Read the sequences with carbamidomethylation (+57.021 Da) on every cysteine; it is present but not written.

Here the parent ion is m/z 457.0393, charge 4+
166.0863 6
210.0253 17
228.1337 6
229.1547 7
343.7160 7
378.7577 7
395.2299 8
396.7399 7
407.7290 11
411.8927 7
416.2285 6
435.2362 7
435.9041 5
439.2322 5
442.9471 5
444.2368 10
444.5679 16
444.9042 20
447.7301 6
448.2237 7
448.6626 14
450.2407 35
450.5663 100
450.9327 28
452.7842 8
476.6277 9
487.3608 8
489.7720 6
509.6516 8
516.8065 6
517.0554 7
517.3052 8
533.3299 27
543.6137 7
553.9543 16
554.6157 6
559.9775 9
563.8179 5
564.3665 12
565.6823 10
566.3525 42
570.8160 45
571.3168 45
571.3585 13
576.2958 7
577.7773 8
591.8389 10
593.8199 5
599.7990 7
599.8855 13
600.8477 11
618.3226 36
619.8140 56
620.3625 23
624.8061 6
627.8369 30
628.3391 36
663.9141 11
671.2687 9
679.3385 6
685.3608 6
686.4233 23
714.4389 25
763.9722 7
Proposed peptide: KVAVTGAAGRTGGLVVKKL - very strong
Modified residues: none
Formula: C81H149N25O22
Calculated mass: 1824.1309 Da
Share of listed intensity explained: 21%
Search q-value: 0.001
Source protein: NAD(P)-binding domain-containing protein (CHLRE_06g279850v5, A0A2K3DPM9)
Location: 2-20
Taxon: Chlamydomonas reinhardtii
Precursor neutral mass: 1824.128 Da
Peak annotations:
- 487.3608: y4
- 564.3665: y11++
- 599.8855: y12++
- 663.9141: y14++
- 442.9471: y14+++
- 714.4389: y15++
- 476.6277: y15+++
- 763.9722: y16++
- 509.6516: y16+++
- 533.3299: y17+++
- 566.3525: y18+++
- 563.8179: b13++
- 620.3625: b14++
- 452.7842: precursor-NH3++++
- 228.1337: internal-GGL

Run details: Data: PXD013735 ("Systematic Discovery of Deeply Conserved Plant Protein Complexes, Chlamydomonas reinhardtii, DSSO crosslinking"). The sample originates from Chlamydomonas reinhardtii. Recorded for this sample: run type: fraction series; strain: UTEX 90; material: whole-cell native extract; treatment: DSSO crosslinking (0.5 mM, 1 hour); extract: size exclusion chromatography fraction of native extract; fraction: SEC fraction 15. Peptides were generated by digestion with chymotrypsin. Acquired on Orbitrap Fusion Lumos with CID.